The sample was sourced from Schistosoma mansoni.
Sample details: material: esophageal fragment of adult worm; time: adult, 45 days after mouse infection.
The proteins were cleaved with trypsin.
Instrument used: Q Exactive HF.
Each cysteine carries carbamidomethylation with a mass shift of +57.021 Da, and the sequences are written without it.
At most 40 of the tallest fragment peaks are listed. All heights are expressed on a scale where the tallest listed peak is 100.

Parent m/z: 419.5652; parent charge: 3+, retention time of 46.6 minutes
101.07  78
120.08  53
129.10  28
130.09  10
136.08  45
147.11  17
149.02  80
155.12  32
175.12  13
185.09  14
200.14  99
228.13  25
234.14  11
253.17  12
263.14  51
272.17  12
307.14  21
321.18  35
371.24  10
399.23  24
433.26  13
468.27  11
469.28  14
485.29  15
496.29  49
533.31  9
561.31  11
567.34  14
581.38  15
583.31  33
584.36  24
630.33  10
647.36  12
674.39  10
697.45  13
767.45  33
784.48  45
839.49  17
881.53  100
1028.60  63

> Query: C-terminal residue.
Lysine, symbol K.

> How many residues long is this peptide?
11 residues.

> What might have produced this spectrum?
KFLDGIYVSSK
Confidence: high, 99%

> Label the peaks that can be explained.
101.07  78 unassigned
120.08  53 imm. F
129.10  28 y1-18
130.09  10 y1-17
136.08  45 imm. Y
147.11  17 y1
149.02  80 unassigned
155.12  32 unassigned
175.12  13 unassigned
185.09  14 unassigned
200.14  99 unassigned
228.13  25 unassigned
234.14  11 y2
253.17  12 unassigned
263.14  51 unassigned
272.17  12 unassigned
307.14  21 unassigned
321.18  35 y3
371.24  10 b3-18
399.23  24 unassigned
433.26  13 unassigned
468.27  11 unassigned
469.28  14 unassigned
485.29  15 unassigned
496.29  49 unassigned
533.31  9 unassigned
561.31  11 b5
567.34  14 unassigned
581.38  15 unassigned
583.31  33 y5
584.36  24 unassigned
630.33  10 unassigned
647.36  12 unassigned
674.39  10 b6
697.45  13 unassigned
767.45  33 unassigned
784.48  45 unassigned
839.49  17 unassigned
881.53  100 unassigned
1028.60  63 unassigned
Probably co-isolated: LREPINLLCK [z=3] - y2 307.14, b3 399.23, b4 496.29, y4 533.31, y5 647.36